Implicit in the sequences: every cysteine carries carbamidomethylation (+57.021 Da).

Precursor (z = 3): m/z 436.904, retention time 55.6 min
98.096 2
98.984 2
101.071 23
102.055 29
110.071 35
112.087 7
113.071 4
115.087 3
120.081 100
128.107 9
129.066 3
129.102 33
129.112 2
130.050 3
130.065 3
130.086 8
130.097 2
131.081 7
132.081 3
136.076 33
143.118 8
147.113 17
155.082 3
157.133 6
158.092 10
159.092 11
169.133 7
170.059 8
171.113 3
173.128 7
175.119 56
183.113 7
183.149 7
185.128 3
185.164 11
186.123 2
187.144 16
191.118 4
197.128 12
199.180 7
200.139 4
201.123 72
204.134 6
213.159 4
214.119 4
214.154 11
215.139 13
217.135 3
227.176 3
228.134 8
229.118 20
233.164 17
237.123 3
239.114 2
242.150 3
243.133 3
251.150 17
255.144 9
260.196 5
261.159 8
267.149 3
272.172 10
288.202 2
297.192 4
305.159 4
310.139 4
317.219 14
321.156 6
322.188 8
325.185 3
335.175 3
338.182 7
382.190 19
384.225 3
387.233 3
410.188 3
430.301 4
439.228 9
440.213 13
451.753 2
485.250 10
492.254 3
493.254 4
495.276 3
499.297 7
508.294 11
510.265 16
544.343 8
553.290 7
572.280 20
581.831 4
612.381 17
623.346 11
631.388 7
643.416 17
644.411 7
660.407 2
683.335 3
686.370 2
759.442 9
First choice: LHMLQISYFR selected as M+1
Posterior probability: 0.85
Could also be: another sequence or form (0.15)
PTMs: none | Monoisotopic mass: 1306.6856 Da | Intensity explained: 34% | Bonds covered: 7 of 9 | Measured neutral mass: 1307.690 Da (M+1 peak) | Residues whose order the peaks leave open: L1-H2, Q5-I6
Assignments:
mz,ion
120.081,Imm-F
175.119,y1
110.071,Imm-H
136.076,Imm-Y
101.071,Imm-Q
572.280,y4
382.190,b3
251.150,b2
158.092,y1-NH3
485.250,y3
322.188,y2
112.087,Imm-R-NH3
305.159,y2-NH3
495.276,b4
243.133,y3 2+
129.112,Imm-R
Probably co-isolated: DLVNIGLK, 2+, precursor 436.27. Ions: y1 147.113, b2 229.118, y2 260.196, y3 317.219, y4 430.301, y5 544.343, y6 643.416

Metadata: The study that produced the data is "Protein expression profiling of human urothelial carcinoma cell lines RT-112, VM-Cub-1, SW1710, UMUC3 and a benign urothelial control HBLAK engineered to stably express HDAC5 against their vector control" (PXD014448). Organism: Homo sapiens. The enzyme used for digestion was trypsin. Acquisition details: instrument Q Exactive, fragmentation HCD.